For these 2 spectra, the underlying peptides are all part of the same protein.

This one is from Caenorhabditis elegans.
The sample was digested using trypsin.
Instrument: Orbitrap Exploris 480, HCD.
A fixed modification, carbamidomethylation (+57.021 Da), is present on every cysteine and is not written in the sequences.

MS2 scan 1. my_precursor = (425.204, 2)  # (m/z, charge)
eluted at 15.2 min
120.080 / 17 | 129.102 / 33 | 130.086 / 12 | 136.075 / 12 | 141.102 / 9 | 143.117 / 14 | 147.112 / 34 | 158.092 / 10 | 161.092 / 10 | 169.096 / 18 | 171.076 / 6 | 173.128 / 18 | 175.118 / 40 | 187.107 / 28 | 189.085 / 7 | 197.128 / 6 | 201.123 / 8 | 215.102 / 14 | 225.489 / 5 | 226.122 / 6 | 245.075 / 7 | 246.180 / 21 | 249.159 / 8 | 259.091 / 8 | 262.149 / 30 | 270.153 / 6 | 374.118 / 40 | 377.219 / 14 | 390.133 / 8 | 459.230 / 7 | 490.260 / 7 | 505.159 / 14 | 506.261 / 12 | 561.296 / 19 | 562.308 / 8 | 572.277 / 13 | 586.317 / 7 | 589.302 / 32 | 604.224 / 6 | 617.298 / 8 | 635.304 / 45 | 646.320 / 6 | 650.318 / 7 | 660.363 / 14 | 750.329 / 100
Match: VDEEMVK
Match confidence: 99%
Explained peaks: 147.11 y1, 246.18 y2, 377.22 y3, 506.26 y4, 635.30 y5, 750.33 y6, 215.10 b2, 604.22 b5, 129.10 y1-H2O, 130.09 y1-NH3, 617.30 y5-H2O, 187.11 a2, 374.12 internal-DEE, 390.13 internal-EEM, 505.16 internal-DEEM

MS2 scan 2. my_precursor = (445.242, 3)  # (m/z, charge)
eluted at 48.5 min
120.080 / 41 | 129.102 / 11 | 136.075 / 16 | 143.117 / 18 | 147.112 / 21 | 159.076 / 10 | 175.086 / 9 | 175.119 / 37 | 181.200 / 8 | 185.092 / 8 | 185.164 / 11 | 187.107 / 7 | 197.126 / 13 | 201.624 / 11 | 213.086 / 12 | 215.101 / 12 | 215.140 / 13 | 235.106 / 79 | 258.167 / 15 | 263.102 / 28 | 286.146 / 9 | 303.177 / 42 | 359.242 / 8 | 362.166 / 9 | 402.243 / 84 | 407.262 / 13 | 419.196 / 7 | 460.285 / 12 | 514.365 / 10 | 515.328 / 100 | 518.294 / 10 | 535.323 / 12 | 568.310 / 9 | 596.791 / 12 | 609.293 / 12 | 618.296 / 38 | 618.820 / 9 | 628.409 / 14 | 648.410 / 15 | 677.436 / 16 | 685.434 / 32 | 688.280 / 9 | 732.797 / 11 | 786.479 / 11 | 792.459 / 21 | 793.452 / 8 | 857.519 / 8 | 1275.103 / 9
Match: DFVDATGILVQR
Match confidence: 99%
Explained peaks: 175.12 y1, 303.18 y2, 402.24 y3, 201.62 y3 2+, 515.33 y4, 258.17 y4 2+, 628.41 y5, 685.43 y6, 786.48 y7, 857.52 y8, 263.10 b2, 362.17 b3, 286.15 y2-NH3, 688.28 b7-H2O, 235.11 a2, 159.08 internal-TG, 187.11 internal-VD-CO, 215.10 internal-VD, 120.08 imm F

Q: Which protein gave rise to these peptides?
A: UNC-45 (unc-45, G5EG62).

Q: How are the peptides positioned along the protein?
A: DFVDATGILVQR (251-262), VDEEMVK (608-614).

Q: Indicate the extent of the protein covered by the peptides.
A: They account for 19 of the protein's 961 residues (2%).